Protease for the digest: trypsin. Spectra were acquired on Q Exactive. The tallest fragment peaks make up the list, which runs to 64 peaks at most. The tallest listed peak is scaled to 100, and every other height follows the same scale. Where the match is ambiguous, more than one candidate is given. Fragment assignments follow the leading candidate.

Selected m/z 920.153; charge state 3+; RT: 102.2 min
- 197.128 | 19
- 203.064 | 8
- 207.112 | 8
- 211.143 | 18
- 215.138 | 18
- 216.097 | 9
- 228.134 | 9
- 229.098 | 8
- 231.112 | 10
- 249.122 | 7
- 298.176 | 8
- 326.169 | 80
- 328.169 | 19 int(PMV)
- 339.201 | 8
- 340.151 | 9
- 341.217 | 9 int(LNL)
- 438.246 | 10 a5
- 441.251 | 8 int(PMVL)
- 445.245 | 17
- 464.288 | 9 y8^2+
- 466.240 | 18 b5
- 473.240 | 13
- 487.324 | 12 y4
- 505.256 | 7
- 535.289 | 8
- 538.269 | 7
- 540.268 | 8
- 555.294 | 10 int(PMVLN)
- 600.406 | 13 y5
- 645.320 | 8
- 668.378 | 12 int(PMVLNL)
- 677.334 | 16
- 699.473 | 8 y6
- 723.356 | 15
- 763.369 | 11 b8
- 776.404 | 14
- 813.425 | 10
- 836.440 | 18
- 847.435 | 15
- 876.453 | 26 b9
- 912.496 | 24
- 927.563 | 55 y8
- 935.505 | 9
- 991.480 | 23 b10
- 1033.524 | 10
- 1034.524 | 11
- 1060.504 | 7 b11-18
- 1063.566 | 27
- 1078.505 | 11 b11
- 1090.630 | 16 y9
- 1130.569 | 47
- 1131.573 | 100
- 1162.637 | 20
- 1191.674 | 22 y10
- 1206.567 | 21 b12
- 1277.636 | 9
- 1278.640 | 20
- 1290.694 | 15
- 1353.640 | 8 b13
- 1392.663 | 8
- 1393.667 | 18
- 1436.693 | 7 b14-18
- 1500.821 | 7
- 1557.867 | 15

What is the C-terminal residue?
The residue is lysine (K).

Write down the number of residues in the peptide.
Length: 25 residues.

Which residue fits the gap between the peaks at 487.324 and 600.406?
The spacing comes out at 113.082. That corresponds to leucine or isoleucine (L/I), residue mass 113.084.

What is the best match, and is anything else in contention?
GLTGHPEAIDSQFTITYPMVLNLLK
Probability: 99%
Competing matches: none close

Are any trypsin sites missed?
Zero missed sites.

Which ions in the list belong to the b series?
b5, b8, b9, b10, b11, b12 and b13.

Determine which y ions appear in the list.
y4, y5, y6, y8, y9 and y10.

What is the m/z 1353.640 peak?
It is b13 at m/z 1353.640: the first 13 residues (GLTGHPEAIDSQF), charge 1+.